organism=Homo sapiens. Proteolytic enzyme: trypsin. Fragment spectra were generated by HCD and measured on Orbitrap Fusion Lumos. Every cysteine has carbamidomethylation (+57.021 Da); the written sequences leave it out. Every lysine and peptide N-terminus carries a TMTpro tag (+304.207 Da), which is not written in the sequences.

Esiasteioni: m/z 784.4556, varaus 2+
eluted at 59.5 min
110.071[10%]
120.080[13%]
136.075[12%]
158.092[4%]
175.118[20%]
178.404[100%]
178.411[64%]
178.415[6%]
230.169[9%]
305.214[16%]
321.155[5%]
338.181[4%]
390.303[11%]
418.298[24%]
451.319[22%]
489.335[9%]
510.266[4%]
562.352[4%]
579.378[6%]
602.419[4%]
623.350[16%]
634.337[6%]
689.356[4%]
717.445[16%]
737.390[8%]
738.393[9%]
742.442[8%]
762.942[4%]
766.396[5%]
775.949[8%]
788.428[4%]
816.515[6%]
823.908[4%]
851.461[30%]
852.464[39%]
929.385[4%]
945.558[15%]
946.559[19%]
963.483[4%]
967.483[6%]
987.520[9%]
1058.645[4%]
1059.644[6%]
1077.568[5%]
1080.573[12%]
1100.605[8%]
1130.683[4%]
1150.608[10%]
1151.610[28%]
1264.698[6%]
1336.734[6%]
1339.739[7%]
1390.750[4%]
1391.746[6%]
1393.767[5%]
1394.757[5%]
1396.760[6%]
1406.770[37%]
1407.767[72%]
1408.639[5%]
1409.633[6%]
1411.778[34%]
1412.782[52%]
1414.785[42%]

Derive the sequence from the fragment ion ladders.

The neutral mass of the precursor (m/z 784.4556, 2+) is 1566.897 Da.

y series (read from the C-terminus; start 19.018, water plus a proton):
y1 175.118: +156.100 = R
y2 338.181: +163.063 = Y
y4 510.266: +172.085 = a gap consistent with A + T
y5 623.350: +113.084 = L/I
y7 851.461: +228.111 = a gap consistent with D + L/I, or E + V, or M + P
y(n) 1150.608: +299.147 = a gap consistent with L/I + W
Last y -> MH+ (whole peptide): 417.30 = L/I with the terminal +304.21

b series, read from the N-terminus, beginning at a proton (1.007):
b1 418.298: +417.291 = L/I with the terminal +304.21
b2 489.335: +71.037 = A
b3 602.419: +113.084 = L/I
b4 717.445: +115.026 = D
b5 816.515: +99.070 = V
b6 945.558: +129.043 = E
b7 1058.645: +113.087 = L/I

The steps fix LALDVEL<172.085>YR, where a mass stands for residues that they leave open. Read L as L or I.

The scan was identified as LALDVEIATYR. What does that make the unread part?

172.085 Da is AT, whose residues add up to 172.085.
Peptide mass: 1566.894 Da (calculated).

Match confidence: high, 99%
Fragment matches: y7 = 851.461, b1 = 418.298, y1 = 175.118, b4 = 717.445, cleaved tag = 305.214, y5 = 623.350, b6 = 945.558, Imm-Y = 136.075, a1 = 390.303, y10 = 1150.608, b2 = 489.335, b5 = 816.515, y2-NH3 = 321.155, y1-NH3 = 158.092, y4 = 510.266, y2 = 338.181, b3 = 602.419, b7 = 1058.645